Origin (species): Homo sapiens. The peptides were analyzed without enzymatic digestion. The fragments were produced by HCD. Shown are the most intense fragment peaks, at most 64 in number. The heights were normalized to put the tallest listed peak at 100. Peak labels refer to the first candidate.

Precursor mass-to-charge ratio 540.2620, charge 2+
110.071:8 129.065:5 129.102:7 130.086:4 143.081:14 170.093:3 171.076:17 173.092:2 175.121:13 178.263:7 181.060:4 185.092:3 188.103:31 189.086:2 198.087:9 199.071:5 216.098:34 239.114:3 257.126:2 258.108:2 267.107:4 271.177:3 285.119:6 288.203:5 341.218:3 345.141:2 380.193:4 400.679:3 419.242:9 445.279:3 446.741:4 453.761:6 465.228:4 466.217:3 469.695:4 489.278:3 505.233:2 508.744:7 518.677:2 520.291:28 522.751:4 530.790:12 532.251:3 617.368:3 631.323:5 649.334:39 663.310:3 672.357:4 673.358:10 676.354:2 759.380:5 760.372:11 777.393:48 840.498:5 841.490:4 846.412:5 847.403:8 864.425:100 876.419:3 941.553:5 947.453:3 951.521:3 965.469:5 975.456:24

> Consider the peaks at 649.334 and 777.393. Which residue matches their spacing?
Here the gap is 128.059, a match for glutamine (Q) with its residue mass of 128.059.

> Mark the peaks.
864.425,y(7)
777.393,y(6)
649.334,y(5)
216.098,b(2)
188.103,a(2)
520.291,y(4)
171.076,internal TS-H2O
175.121,y(1)
760.372,y(6)-NH3
419.242,y(3)
198.087,b(2)-H2O
847.403,y(7)-NH3
285.119,b(3)-H2O
759.380,y(6)-H2O
965.469,y(8)
846.412,y(7)-H2O
288.203,y(2)
199.071,b(2)-NH3
631.323,y(5)-H2O
380.193,y(6)-H2O^2
947.453,y(8)-H2O
271.177,y(2)-NH3
345.141,internal SQE
258.108,internal QE
189.086,internal TS

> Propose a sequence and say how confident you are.
NTSQETMLR
Confidence: 0.99
Could also be: none

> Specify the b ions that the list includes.
b2.

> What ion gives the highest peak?
The m/z 864.425 peak is y(7), meaning the last 7 residues (SQETMLR), charge 1+.

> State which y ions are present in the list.
y1, y2, y3, y4, y5, y6, y7 and y8.

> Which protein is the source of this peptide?
Centromere protein F (CENPF, P49454), residues 530 to 538.